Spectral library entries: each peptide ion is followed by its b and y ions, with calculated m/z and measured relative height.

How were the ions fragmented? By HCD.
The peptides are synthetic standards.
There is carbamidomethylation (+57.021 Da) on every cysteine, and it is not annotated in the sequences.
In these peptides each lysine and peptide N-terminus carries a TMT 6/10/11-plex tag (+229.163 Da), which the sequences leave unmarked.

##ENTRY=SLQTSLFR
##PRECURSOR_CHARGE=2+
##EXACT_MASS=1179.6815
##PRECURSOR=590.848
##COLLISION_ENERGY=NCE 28
	175.12  100 y(1)
	317.20  24 b(1)
	322.19  8 y(2)
	430.29  12 b(2)
	522.30  8 y(4)
	558.34  17 b(3)
	623.35  20 y(5)
	659.39  12 b(4)
	746.42  22 b(5)
	751.41  10 y(6)
	859.51  35 b(6)
	864.49  12 y(7)
	1006.58  24 b(7)

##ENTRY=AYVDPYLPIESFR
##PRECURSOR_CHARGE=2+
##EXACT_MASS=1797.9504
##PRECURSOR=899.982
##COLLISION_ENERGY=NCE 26
	175.12  4 y(1)
	301.21  11 b(1)
	409.22  8 y(3)
	464.27  10 b(2)
	563.34  12 b(3)
	678.37  100 b(4)
	748.40  5 y(6)
	775.42  1 b(5)
	861.48  1 y(7)
	938.48  3 b(6)
	1051.57  8 b(7)
	1121.60  51 y(9)
	1236.63  4 y(10)
	1335.69  2 y(11)
	1390.75  1 b(10)
	1498.76  2 y(12)

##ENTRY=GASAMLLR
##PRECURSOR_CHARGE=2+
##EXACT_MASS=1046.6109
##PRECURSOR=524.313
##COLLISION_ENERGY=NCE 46
	175.12  85 y(1)
	287.19  9 b(1)
	288.20  6 y(2)
	358.23  13 b(2)
	401.29  3 y(3)
	445.26  36 b(3)
	516.30  100 b(4)
	532.33  3 y(4)
	647.34  66 b(5)
	690.40  4 y(6)
	760.42  8 b(6)
	761.43  4 y(7)

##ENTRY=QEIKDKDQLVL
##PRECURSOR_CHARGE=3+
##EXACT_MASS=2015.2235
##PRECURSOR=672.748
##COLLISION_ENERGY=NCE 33
	487.27  20 b(2)
	536.82  100 b(5)++
	765.49  20 y(9)++
	772.97  40 b(7)++
	944.60  20 y(6)

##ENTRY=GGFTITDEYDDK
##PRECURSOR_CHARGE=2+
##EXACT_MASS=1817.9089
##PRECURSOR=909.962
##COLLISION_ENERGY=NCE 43
	287.19  33 b(1)
	344.21  57 b(2)
	376.28  100 y(1)
	491.28  92 b(3)
	592.33  83 b(4)
	606.33  11 y(3)
	705.41  18 b(5)
	769.39  9 y(4)
	806.46  7 b(6)
	898.44  10 y(5)
	921.49  29 b(7)
	1013.46  3 y(6)
	1050.53  5 b(8)
	1114.51  4 y(7)
	1328.62  3 b(10)
	1443.65  1 b(11)

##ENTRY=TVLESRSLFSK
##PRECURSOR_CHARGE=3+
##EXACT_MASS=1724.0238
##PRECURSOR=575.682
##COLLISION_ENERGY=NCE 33
	305.69  1 y(3)++
	331.22  4 b(1)
	376.28  6 y(1)
	430.29  4 b(2)
	458.28  9 b(6)++
	463.31  13 y(2)
	501.79  3 b(7)++
	527.32  100 y(7)++
	543.37  7 b(3)
	558.33  2 b(8)++
	591.84  1 y(8)++
	610.38  14 y(3)
	631.87  2 b(9)++
	648.38  4 y(9)++
	672.41  35 b(4)
	675.38  2 b(10)++
	697.91  7 y(10)++
	723.46  4 y(4)
	759.45  1 b(5)
	810.49  7 y(5)

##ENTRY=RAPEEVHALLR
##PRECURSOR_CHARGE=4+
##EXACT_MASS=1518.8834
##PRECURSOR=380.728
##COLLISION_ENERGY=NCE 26
	175.12  13 y(1)
	193.64  4 b(1)++
	229.16  2 b(2)++
	236.67  3 y(4)++
	288.20  22 y(2)
	305.20  19 y(5)++
	342.21  10 b(4)++
	350.20  40 b(7)+++
	354.73  12 y(6)++
	373.88  8 b(8)+++
	401.29  43 y(3)
	406.73  100 b(5)++
	411.57  2 b(9)+++
	419.25  1 y(7)++
	456.26  88 b(6)++
	472.32  70 y(4)
	483.77  2 y(8)++
	524.79  26 b(7)++
	532.30  3 y(9)++
	560.31  7 b(8)++
	609.38  5 y(5)
	812.45  6 b(5)
	911.51  3 b(6)

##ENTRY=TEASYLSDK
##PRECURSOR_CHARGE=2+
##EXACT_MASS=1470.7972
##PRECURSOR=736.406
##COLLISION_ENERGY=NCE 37
	331.22  24 b(1)
	376.28  100 y(1)
	460.26  36 b(2)
	491.30  18 y(2)
	531.30  21 b(3)
	578.33  27 y(3)
	618.33  31 b(4)
	691.42  22 y(4)
	781.39  23 b(5)
	894.48  34 b(6)
	941.51  17 y(6)
	1012.55  19 y(7)
	1096.54  30 b(8)
	1141.59  13 y(8)

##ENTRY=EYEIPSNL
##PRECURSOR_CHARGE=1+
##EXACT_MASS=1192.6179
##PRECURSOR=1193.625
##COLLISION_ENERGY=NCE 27
	359.21  4 b(1)
	430.23  7 y(4)
	522.28  5 b(2)
	543.31  2 y(5)
	651.32  44 b(3)
	764.40  100 b(4)
	861.46  3 b(5)
	948.49  3 b(6)
	1062.53  5 b(7)

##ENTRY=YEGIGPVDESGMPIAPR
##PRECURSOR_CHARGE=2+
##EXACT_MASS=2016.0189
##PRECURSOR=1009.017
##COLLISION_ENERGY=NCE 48
	175.12  41 y(1)
	272.17  44 y(2)
	343.21  23 y(3)
	393.23  73 b(1)
	456.29  3 y(4)
	522.28  88 b(2)
	553.35  31 y(5)
	579.30  100 b(3)
	684.39  6 y(6)
	692.38  43 b(4)
	741.41  7 y(7)
	748.38  2 y(15)++
	749.40  51 b(5)
	828.44  17 y(8)
	846.46  2 b(6)
	945.52  8 b(7)
	957.48  26 y(9)
	1060.55  14 b(8)
	1072.51  5 y(10)
	1189.59  2 b(9)
	1268.63  3 y(12)
	1276.63  1 b(10)
	1325.65  5 y(13)
	1333.65  4 b(11)
	1495.76  2 y(15)